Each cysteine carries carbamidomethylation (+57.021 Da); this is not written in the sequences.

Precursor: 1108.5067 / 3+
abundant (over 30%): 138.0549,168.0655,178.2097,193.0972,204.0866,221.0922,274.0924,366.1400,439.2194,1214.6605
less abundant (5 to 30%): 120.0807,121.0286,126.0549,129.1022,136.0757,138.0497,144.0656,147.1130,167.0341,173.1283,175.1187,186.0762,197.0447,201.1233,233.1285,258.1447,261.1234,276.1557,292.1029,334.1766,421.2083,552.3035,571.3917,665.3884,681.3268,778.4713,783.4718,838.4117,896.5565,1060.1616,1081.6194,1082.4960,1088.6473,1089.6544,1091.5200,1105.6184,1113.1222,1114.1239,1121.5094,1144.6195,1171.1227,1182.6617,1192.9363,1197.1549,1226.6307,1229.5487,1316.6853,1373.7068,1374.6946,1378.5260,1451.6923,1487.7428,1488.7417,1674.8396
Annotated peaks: 120.0807 imm(F) | 129.1022 y1-H2O+ | 136.0757 imm(Y) | 147.1130 y1+ | 193.0972 a2+ | 221.0922 b2+ | 258.1447 y2-H2O+ | 276.1557 y2+ | 334.1766 b3+ | 421.2083 b4+ | 439.2194 y3+ | 552.3035 y4+ | 665.3884 y5+ | 681.3268 b6+ | 778.4713 y6+ | 1226.6307 y10+ | 1373.7068 y11+ | 1374.6946 y11+ 13C | 1451.6923 y24++ | 1674.8396 y14+
Sequences that fit:
1) GYLSPYFSTNKENM(+15.99)SVN(+0.98)FDDAFILIYEK picked at isotope +1 | doubtful
2) GYLSPYFSTN(+0.98)KENM(+15.99)SVN(+0.98)FDDAFILIYEK | doubtful
3) GYLSPYFSTNKEN(+0.98)M(+15.99)SVN(+0.98)FDDAFILIYEK | doubtful
4) GYLSPYFSTN(+0.98)KEN(+0.98)M(+15.99)SVNFDDAFILIYEK | doubtful

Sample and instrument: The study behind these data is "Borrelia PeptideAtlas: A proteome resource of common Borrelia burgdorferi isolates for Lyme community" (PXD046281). The sample is from Borreliella burgdorferi. Sample conditions: run type: fraction series; strain: B31-5A4; extract: total proteome, high pH reversed-phase fractionation; fraction: fraction 7.